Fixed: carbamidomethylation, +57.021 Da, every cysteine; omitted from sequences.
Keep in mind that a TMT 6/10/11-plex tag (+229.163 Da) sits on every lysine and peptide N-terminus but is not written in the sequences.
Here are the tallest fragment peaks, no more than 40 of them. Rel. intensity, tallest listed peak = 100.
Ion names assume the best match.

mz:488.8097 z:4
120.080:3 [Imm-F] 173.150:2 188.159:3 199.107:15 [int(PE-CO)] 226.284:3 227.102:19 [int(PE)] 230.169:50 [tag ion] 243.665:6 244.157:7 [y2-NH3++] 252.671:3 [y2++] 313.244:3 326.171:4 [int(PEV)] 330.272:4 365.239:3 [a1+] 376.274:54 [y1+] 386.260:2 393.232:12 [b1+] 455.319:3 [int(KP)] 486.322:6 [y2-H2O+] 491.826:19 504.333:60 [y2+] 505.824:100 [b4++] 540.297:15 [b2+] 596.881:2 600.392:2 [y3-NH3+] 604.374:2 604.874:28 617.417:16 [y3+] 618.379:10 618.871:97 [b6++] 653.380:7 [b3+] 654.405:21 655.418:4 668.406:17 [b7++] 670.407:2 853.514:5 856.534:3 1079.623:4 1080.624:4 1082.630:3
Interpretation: YFLKPEVLQK - confident
PTMs: only the fixed ones
Molecular formula: C86[13C]12H157N16[15N]3O21
Monoisotopic mass: 1951.2115 Da
Share of listed intensity explained: 79%
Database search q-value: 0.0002
Source protein: Neutral cholesterol ester hydrolase 1 (NCEH1, Q6PIU2)
Position in protein: 168-177
Organism: Homo sapiens
Observed mass: 1951.210 Da

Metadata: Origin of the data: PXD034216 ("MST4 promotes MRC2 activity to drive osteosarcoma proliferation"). Organism: Homo sapiens. The peptides result from digestion with trypsin. Precursors were fragmented using HCD; instrument: Orbitrap Fusion.